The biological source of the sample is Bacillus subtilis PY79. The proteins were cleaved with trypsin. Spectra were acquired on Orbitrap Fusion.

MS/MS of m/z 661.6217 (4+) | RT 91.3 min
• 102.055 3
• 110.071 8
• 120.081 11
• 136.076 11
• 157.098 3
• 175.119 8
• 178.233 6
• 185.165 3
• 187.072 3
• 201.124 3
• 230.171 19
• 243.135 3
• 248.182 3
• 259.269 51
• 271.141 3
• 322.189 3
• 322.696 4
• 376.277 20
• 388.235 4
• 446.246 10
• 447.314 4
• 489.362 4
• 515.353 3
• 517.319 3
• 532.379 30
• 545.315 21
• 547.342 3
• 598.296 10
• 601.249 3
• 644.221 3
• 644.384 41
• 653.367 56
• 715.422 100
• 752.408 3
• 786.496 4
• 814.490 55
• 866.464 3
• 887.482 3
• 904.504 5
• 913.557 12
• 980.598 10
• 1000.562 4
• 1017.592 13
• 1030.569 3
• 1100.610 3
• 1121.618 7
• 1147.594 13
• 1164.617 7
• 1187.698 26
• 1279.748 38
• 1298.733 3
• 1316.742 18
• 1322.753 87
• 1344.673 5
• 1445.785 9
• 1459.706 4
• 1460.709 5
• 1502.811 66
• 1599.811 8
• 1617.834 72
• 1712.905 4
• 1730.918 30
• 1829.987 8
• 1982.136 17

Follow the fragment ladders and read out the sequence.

Converting the precursor at m/z 661.6217 (4+) to neutral mass gives 2642.458 Da.

Series: y; read from: C-terminus; start: water plus a proton (19.018):
y1 175.119: +156.101 = R
y2 532.379: +357.260 = K(+229.16)
y 904.504: +372.125 = a gap, not read here
y 1017.592: +113.088 = L/I
y 1187.698: +170.106 = a gap that may be A + V, or G + L/I (this step gives no order)
y 1316.742: +129.044 = E
y 1445.785: +129.043 = E
y 1502.811: +57.026 = G
y 1617.834: +115.023 = D
y 1730.918: +113.084 = L/I
y 1829.987: +99.069 = V
From: last y ion; to: whole peptide (MH+); difference: 813.48 = a gap, not read here

Beginning at a proton (1.007), read the b ions from the N-terminus:
b2 446.246: +445.239 = a gap that may be D + T, or E + S, after taking off the terminal +229.16 (this step gives no order)
b3 545.315: +99.069 = V
b4 644.384: +99.069 = V
b5 715.422: +71.038 = A
b6 814.490: +99.068 = V
b7 913.557: +99.067 = V

Reading, N- to C-terminus: [gap 445.239]VVAVVLDGEE[gap 170.106]L[gap 372.125]K(tmt)R (unresolved stretches are given as masses). L stands for leucine or isoleucine, which have the same mass.

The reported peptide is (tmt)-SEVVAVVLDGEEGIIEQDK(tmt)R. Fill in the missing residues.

The gap of 445.239 is (tmt)-SE, calculated 445.238.
The gap of 170.106 is GI, calculated 170.106.
The gap of 372.125 is EQD, calculated 372.128.
The whole peptide comes to 2642.453 Da, against 2642.458 measured.

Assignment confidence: secure, 99%
Fragment annotation:
mz,ion
175.119,y1
532.379,y2
388.235,y4(2+)
904.504,y5
1017.592,y6
1187.698,y8
1316.742,y9
1445.785,y10
1502.811,y11
1617.834,y12
1730.918,y13
1829.987,y14
446.246,b2
545.315,b3
644.384,b4
715.422,b5
814.490,b6
913.557,b7
515.353,y2-NH3
887.482,y5-NH3
1298.733,y9-H2O
1599.811,y12-H2O
1712.905,y13-H2O
517.319,a3
786.496,a6
187.072,internal-GE
243.135,internal-IE
102.055,E immonium
230.171,intact tag